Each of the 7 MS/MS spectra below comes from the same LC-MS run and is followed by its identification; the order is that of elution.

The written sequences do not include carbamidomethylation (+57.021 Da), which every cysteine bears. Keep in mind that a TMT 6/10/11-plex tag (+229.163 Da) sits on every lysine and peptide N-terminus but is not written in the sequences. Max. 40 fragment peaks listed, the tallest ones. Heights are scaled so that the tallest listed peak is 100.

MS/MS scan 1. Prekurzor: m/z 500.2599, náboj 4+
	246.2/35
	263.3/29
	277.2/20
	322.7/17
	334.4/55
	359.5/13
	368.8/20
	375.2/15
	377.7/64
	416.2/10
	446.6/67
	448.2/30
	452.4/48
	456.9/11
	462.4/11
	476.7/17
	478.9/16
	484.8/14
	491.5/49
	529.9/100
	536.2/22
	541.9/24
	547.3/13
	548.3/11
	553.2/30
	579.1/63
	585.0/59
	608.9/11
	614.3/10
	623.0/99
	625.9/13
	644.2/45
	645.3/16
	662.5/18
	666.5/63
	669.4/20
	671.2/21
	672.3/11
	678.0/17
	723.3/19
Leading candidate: EGHNSWGKPGDEAR (99%)
Explained intensity: 55%
Cleavages seen: 9 of 13
Protein: Hyaluronan/mRNA-binding protein domain-containing protein (PAPYR_10430, A0ABQ8U5Z8)
Protein positions: 97-110
Assignments: {"246.2": "y2", "375.2": "y3", "547.3": "y5", "644.2": "y6", "322.7": "y6^2+", "529.9": "y8^2+", "623.0": "y9^2+", "666.5": "y10^2+", "723.3": "y11^2+", "416.2": "b2", "553.2": "b3", "277.2": "b3^2+", "377.7": "b5^2+", "678.0": "b8^2+", "452.4": "b8^3+", "585.0": "b12^3+", "645.3": "y6 isotope"}

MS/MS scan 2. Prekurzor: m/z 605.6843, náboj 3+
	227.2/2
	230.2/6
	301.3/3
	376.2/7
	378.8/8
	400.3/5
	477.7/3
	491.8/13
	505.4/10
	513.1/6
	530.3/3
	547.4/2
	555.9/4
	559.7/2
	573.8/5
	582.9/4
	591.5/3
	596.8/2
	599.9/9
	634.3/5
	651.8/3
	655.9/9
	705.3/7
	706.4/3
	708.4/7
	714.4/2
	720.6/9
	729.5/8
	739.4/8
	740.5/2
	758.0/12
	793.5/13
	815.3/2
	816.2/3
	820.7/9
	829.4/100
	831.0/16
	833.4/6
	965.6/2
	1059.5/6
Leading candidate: AVLSRPEQAEEK (99%)
Explained intensity: 43%
Cleavages seen: 9 of 11
Protein: Uncharacterized protein (PAPYR_10092, A0ABQ8U6P2)
Protein positions: 40-51
Assignments: {"376.2": "y1", "505.4": "y2", "634.3": "y3", "705.3": "y4", "833.4": "y5", "1059.5": "y7", "530.3": "y7^2+", "651.8": "y9^2+", "708.4": "y10^2+", "758.0": "y11^2+", "301.3": "b1", "400.3": "b2", "513.1": "b3", "378.8": "b5^2+", "491.8": "b7^2+", "555.9": "b8^2+", "591.5": "b9^2+", "655.9": "b10^2+", "720.6": "b11^2+", "739.4": "b5-NH3", "706.4": "y4 isotope", "740.5": "b5-NH3 isotope"}

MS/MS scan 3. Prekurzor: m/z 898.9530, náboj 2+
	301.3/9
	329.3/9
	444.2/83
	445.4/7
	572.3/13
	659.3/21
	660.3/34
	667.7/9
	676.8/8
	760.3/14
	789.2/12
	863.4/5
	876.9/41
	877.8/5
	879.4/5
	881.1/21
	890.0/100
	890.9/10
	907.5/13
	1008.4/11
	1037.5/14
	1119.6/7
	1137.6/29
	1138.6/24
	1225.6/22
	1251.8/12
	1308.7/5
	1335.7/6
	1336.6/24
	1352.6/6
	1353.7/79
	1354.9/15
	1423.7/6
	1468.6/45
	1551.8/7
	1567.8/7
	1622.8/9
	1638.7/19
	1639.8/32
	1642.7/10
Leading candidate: VDQSTFTENTAQAR (99%)
Explained intensity: 71%
Cleavages seen: 12 of 13
Protein: Cadherin-like beta-sandwich-like domain-containing protein (PAPYR_7943, A0ABQ8UBR7)
Protein positions: 994-1007
Assignments: {"660.3": "y6", "789.2": "y7", "1037.5": "y9", "1225.6": "y11", "1353.7": "y12", "1468.6": "y13", "329.3": "b1", "444.2": "b2", "572.3": "b3", "659.3": "b4", "760.3": "b5", "907.5": "b6", "1008.4": "b7", "1137.6": "b8", "1352.6": "b10", "1423.7": "b11", "1551.8": "b12", "1622.8": "b13", "1336.6": "y12-NH3", "1119.6": "b8-H2O", "301.3": "a1", "879.4": "a6", "890.0": "p-H2O^2+"}

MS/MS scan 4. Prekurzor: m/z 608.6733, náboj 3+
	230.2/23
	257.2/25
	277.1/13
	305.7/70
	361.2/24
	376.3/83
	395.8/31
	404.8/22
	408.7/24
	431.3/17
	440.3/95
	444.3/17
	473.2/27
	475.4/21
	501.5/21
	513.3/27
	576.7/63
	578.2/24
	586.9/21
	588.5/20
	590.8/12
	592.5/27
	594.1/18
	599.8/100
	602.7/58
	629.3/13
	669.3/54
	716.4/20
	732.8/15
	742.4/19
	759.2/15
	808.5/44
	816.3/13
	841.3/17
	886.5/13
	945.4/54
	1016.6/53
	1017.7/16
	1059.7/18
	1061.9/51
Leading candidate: DVPQFEAPTPHK (99%)
Explained intensity: 56%
Cleavages seen: 8 of 11
Protein: Uncharacterized protein (PAPYR_3317, A0ABQ8US03)
Protein positions: 158-169
Assignments: {"376.3": "y1", "513.3": "y2", "257.2": "y2^2+", "305.7": "y3^2+", "808.5": "y5", "404.8": "y5^2+", "440.3": "y6^2+", "578.2": "y8^2+", "444.3": "b2", "669.3": "b4", "816.3": "b5", "408.7": "b5^2+", "945.4": "b6", "473.2": "b6^2+", "1016.6": "b7", "431.3": "y6-H2O^2+", "602.7": "p-H2O^3+", "1017.7": "b7 isotope"}

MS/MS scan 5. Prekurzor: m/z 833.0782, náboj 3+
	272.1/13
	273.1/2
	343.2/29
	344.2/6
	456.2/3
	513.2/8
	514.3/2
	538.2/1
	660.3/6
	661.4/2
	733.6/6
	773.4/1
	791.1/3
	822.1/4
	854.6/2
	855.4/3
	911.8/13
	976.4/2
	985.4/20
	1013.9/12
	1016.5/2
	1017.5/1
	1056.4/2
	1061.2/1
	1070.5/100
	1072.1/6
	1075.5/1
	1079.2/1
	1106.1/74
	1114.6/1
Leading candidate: QSGM(ox)LDDVDQFDAGLFGIAPR (90%)
Explained intensity: 51%
Cleavages seen: 8 of 20
Protein: Narbonolide/10-deoxymethynolide synthase PikA1 (PAPYR_8948, A0ABQ8U9J5)
Protein positions: 9340-9360
Assignments: {"272.1": "y2", "343.2": "y3", "456.2": "y4", "513.2": "y5", "660.3": "y6", "773.4": "y7", "1016.5": "y10", "1070.5": "y20^2+", "514.3": "y5 isotope", "661.4": "y6 isotope", "1017.5": "y10 isotope"}

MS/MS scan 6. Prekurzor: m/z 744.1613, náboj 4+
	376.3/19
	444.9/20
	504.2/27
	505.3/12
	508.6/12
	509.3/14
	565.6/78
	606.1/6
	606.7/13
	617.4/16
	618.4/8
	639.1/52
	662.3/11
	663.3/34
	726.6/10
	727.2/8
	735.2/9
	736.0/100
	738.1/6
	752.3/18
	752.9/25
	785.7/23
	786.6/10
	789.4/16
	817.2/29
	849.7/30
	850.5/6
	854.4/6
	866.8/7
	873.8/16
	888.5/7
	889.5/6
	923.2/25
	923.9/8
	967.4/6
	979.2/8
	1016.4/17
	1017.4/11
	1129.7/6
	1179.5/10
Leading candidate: EESVDVQLFQVPELLSDQALQK (90%)
Explained intensity: 67%
Cleavages seen: 10 of 21
Protein: p-benzoquinone reductase (PAPYR_3704, A0ABQ8UPC5)
Protein positions: 28-49
Assignments: {"376.3": "y1", "504.2": "y2", "617.4": "y3", "736.0": "y11^2+", "785.7": "y12^2+", "849.7": "y13^2+", "923.2": "y14^2+", "789.4": "b5", "888.5": "b6", "444.9": "b6^2+", "1016.4": "b7", "1129.7": "b8", "565.6": "b8^2+", "639.1": "b9^2+", "752.9": "b11^2+", "1179.5": "b19^2+", "505.3": "y2 isotope", "618.4": "y3 isotope", "1017.4": "b7 isotope"}

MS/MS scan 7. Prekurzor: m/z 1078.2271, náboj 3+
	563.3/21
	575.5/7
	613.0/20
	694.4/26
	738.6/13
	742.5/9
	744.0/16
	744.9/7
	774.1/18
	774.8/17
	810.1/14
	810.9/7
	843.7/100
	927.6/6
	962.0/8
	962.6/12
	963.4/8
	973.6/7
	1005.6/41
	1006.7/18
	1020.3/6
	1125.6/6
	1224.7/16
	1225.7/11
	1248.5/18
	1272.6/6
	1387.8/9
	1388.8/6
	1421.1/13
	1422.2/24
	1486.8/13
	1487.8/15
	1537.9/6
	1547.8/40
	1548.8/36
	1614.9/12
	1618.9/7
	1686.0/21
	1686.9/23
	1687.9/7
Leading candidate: LMEPVYYVYVQAPADCVPAVYTVLSR (90%)
Explained intensity: 75%
Cleavages seen: 10 of 25
Protein: Small nuclear ribonucleoprotein component (PAPYR_3939, A0ABQ8UKZ9)
Protein positions: 850-875
Assignments: {"738.6": "y6", "1005.6": "y9", "1547.8": "y14", "774.8": "y14^2+", "1618.9": "y15", "810.1": "y15^2+", "962.6": "b6", "1125.6": "b7", "1224.7": "b8", "613.0": "b8^2+", "1387.8": "b9", "694.4": "b9^2+", "1486.8": "b10", "744.0": "b10^2+", "1614.9": "b11", "1686.0": "b12", "843.7": "b12^2+", "927.6": "b14^2+", "1248.5": "b20^2+", "1006.7": "y9 isotope", "1225.7": "b8 isotope", "1388.8": "b9 isotope", "1548.8": "y14 isotope", "1686.9": "b12 isotope"}

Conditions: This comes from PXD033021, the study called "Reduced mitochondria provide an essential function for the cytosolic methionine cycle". Organism(s): Paratrimastix pyriformis. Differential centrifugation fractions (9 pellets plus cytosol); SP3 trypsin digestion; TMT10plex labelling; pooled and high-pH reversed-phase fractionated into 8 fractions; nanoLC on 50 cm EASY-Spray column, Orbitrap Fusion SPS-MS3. Conditions of this sample: material: cells; tmt channels: differential centrifugation subcellular fractions (LOPIT). Proteins were digested with trypsin. MS/MS on Orbitrap Fusion, fragmentation by CID. Low-resolution MS/MS; allow 0.5 m/z on fragment masses.